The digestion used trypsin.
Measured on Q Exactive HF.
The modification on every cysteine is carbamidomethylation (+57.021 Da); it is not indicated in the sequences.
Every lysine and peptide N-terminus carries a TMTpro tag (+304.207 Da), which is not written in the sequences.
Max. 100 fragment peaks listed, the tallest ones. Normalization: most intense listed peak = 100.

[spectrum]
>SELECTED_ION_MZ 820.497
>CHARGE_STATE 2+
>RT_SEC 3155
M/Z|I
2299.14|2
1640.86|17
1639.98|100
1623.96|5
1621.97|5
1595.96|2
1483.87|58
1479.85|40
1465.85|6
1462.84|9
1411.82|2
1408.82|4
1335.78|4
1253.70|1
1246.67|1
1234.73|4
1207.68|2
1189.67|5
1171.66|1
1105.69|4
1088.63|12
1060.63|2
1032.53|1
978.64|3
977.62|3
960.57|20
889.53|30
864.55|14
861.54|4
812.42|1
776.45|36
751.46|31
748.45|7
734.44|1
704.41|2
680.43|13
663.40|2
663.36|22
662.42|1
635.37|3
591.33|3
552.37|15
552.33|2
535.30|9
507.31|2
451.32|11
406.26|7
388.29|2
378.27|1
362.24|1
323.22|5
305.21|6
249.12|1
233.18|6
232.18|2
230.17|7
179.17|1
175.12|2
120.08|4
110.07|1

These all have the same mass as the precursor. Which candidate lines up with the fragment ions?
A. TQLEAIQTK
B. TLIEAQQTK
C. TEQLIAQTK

Option C: TEQLIAQTK.

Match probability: 0.99
Annotation:
305.21  tag ion
378.27  a1+
406.26  b1+
451.32  y1+
507.31  a2+
535.30  b2+
552.37  y2+
635.37  a3+
662.42  y3-H2O+
663.36  b3+
663.40  y3-NH3+
680.43  y3+
734.44  y4-NH3+
748.45  a4+
751.46  y4+
776.45  b4+
861.54  a5+
864.55  y5+
889.53  b5+
960.57  b6+
977.62  y6+
1060.63  a7+
1088.63  b7+
1105.69  y7+
1171.66  b8-H2O+
1189.67  b8+
1234.73  y8+
1639.98  precursor+